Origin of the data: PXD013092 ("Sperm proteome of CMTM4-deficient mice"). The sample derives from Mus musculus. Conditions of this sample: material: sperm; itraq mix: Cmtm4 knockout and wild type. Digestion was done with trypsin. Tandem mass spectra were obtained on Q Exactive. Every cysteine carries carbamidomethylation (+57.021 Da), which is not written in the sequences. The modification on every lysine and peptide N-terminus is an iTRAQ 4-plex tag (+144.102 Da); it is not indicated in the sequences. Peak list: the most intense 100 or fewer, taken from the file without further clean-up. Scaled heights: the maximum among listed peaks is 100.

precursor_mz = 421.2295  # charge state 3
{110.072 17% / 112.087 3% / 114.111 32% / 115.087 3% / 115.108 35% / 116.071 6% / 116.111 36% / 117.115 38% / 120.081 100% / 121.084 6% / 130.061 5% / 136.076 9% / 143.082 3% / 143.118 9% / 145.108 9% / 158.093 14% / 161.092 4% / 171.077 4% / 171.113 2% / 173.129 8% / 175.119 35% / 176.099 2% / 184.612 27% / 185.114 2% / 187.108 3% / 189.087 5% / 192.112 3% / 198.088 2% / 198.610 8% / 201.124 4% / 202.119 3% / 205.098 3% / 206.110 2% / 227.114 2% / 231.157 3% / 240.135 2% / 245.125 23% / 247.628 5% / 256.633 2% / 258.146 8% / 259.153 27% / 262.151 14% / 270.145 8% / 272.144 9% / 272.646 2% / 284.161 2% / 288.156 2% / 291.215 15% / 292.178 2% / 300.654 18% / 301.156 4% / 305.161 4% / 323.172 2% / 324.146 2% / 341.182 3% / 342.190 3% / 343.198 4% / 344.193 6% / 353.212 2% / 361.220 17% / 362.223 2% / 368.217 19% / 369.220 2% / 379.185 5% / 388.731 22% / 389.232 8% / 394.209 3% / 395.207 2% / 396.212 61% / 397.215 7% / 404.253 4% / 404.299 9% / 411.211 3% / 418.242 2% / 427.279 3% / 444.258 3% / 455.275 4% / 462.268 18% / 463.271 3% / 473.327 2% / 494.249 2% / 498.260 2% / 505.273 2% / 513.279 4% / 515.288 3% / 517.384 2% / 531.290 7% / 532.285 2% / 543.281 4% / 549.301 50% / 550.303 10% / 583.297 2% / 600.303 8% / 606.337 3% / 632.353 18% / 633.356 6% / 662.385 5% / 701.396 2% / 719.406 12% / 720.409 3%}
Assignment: NHFGISTVSR
P(correct): 99%
Mods: only the fixed ones; Elemental formula: C52[13C]3H88N17[15N]O16; Precursor error: -2.4 ppm; Share of listed intensity explained: 77%; Bonds covered: 9 of 9; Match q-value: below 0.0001; Protein match: Mitochondria-eating protein (Spata18, Q0P557); Taxon: Mus musculus; Stretches of unproven order: none
Assignments: [(110.07, "immonium H"), (112.09, "immonium R-NH3"), (114.11, "reporter"), (115.11, "reporter"), (116.11, "reporter"), (117.12, "reporter"), (120.08, "immonium F"), (121.08, "immonium F M+1"), (143.12, "int(GI-CO)"), (145.11, "cleaved tag"), (158.09, "y1-NH3"), (161.09, "int(ST-CO)"), (171.08, "int(ST-H2O)"), (171.11, "int(GI)"), (173.13, "int(IS-CO)"), (175.12, "y1"), (187.11, "int(VS)"), (189.09, "int(ST)"), (198.61, "b2^2"), (201.12, "int(IS)"), (205.10, "int(FG)"), (231.16, "a1"), (240.14, "int(GIS-H2O)"), (245.13, "y2-NH3"), (258.15, "int(GIS)"), (259.15, "b1"), (262.15, "y2"), (270.15, "int(STV-H2O)"), (272.14, "b3^2"), (272.65, "b3^2 M+1"), (288.16, "int(STV)"), (300.65, "b4^2"), (301.16, "b4^2 M+1"), (344.19, "y3-NH3"), (361.22, "y3"), (362.22, "y3 M+1"), (368.22, "a2"), (369.22, "a2 M+1"), (379.19, "b2-NH3"), (396.21, "b2"), (397.22, "b2 M+1"), (444.26, "y4-H2O"), (462.27, "y4"), (463.27, "y4 M+1"), (515.29, "a3"), (531.29, "y5-H2O"), (543.28, "b3"), (549.30, "y5"), (550.30, "y5 M+1"), (600.30, "b4"), (662.39, "y6"), (701.40, "y7-H2O"), (719.41, "y7"), (720.41, "y7 M+1")]